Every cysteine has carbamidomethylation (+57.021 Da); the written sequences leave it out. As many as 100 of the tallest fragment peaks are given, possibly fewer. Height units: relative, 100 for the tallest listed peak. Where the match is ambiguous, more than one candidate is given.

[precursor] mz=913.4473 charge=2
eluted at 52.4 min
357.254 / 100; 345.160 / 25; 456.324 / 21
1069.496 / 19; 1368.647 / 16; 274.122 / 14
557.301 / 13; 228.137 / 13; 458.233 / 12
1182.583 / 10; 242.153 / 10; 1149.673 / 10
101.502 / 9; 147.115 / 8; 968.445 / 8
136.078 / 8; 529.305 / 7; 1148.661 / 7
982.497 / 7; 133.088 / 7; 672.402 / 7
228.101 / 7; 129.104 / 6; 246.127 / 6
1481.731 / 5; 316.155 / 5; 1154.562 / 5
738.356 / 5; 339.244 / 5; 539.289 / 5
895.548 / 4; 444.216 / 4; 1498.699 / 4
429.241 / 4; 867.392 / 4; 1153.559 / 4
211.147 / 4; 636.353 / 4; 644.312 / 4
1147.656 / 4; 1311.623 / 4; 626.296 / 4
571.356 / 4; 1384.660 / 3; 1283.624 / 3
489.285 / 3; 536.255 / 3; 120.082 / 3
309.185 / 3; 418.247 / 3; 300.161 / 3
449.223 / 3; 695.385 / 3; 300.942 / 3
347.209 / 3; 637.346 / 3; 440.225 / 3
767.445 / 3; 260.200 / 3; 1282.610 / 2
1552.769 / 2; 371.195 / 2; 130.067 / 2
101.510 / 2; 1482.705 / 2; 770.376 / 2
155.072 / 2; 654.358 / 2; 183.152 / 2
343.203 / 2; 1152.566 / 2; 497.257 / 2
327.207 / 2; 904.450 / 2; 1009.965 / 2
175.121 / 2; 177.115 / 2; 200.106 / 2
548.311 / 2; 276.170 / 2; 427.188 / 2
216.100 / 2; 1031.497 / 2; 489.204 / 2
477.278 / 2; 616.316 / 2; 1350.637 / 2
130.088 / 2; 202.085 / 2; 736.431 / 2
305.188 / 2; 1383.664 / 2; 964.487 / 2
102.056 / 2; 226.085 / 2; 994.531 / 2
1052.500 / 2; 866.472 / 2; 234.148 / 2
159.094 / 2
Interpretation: SWALGEITTETTSGGGMK
Posterior probability: 0.99
Other contenders: none
Elemental formula: C77H124N20O29S | Calculated monoisotopic mass: 1824.8564 Da | Precursor error: +13.0 ppm | Matched intensity: 31% | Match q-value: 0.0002 | Source protein: TIGR00266 family protein (RAK27_00865, A0AAW9K1D8) | Residues: 31-48 | Measured neutral mass: 1824.880 Da | Residues the ladder does not order: S1-W2, G14-M17
Labelled peaks: 147.12 [y1], 449.22 [y5], 536.26 [y6], 738.36 [y8], 867.39 [y9], 968.45 [y10], 1069.50 [y11], 1182.58 [y12], 1311.62 [y13], 1368.65 [y14], 1481.73 [y15], 1552.77 [y16], 274.12 [b2], 345.16 [b3], 644.31 [b6], 129.10 [y1-H2O], 130.09 [y1-NH3], 1350.64 [y14-H2O], 497.26 [b5-H2O], 626.30 [b6-H2O], 246.13 [a2], 616.32 [a6], 202.09 [int(SGG)], 242.15 [int(ALG)], 300.16 [int(LGE)], 371.20 [int(ALGE)], 102.06 [imm E], 159.09 [imm W]
Probable co-eluting peptide: INVNTECQEVFAAATR (2+, m/z 911.95): 175.12 [y1], 228.14 [b2], 276.17 [y2], 327.21 [b3], 347.21 [y3], 418.25 [y4], 489.29 [y5], 636.35 [y6], 1152.57 [y10]

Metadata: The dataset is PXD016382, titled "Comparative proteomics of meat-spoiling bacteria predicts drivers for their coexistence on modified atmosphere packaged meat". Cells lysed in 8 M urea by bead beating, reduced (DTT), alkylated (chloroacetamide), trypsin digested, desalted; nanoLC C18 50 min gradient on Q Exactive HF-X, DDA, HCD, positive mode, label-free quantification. Sample conditions: material: bacterial cells; medium: meat simulation medium; time: exponential growth phase. The enzyme used for digestion was trypsin. Data were collected with HCD fragmentation on Q Exactive HF-X.